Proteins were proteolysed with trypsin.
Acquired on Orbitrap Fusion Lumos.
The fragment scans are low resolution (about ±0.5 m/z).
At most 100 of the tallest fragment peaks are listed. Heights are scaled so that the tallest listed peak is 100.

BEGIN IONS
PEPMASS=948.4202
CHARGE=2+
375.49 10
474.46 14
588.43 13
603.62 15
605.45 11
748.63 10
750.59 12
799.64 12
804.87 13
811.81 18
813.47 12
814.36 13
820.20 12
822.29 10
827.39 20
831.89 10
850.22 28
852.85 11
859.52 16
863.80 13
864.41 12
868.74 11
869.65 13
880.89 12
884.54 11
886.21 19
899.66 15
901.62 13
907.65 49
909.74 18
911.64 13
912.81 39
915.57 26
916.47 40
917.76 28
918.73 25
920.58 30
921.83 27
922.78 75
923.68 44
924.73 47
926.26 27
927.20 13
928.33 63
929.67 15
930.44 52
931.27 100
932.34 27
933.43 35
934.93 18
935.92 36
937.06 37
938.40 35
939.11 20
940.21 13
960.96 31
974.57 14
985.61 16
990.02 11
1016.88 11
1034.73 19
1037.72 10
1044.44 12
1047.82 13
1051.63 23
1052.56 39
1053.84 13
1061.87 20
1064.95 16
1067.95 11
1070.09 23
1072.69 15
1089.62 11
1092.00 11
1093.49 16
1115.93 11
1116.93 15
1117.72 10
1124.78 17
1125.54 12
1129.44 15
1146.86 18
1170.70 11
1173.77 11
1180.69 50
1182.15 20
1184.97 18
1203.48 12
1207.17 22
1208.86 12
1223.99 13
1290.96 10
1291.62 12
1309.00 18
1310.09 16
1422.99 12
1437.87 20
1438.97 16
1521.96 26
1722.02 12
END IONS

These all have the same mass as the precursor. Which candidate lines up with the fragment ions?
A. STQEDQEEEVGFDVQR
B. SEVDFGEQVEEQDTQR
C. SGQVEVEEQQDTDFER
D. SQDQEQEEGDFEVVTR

Candidate D.

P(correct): 0.99
Peak assignments:
375.49  y3
474.46  y4
588.43  b5
603.62  y5
750.59  y6
922.78  y8
923.68  y8 13C
974.57  b8
1034.73  y9-NH3
1051.63  y9
1180.69  y10
1309.00  y11
1310.09  y11 13C
1437.87  y12
1438.97  y12 13C
1521.96  b13
1722.02  b15